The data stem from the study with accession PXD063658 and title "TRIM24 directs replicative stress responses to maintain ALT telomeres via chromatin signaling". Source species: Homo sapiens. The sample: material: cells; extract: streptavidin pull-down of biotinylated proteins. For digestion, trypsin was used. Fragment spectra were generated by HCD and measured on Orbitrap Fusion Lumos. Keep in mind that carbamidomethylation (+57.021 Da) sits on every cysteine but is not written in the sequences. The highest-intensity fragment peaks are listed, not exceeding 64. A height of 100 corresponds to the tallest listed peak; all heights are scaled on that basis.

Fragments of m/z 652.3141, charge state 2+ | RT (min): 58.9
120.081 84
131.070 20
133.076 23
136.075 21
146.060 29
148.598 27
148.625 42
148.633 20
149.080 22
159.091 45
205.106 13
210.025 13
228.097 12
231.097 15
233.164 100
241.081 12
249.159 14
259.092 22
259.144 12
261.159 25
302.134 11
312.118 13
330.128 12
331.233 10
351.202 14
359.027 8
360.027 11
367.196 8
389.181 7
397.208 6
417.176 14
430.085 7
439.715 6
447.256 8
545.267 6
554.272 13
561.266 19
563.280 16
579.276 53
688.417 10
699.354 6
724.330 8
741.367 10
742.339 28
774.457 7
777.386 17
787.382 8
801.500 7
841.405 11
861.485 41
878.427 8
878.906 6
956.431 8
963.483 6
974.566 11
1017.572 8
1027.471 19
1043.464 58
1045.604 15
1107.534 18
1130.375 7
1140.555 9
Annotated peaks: {"F immonium": 120.081, "Y immonium": 136.075, "a(2)": 233.164, "b(2)": 261.159, "internal SDV": 302.134, "y(3)": 351.202, "y(5)-H2O": 561.266, "y(5)": 579.276, "y(6)-H2O": 724.330, "y(6)": 742.339, "y(7)": 841.405, "y(8)": 956.431, "y(9)": 1043.464}
Likeliest peptide: FLSDVYP[+15.9949]DGFK (prob. 70%) / something unlisted (prob. 30%)
Measured neutral mass: 1302.614 Da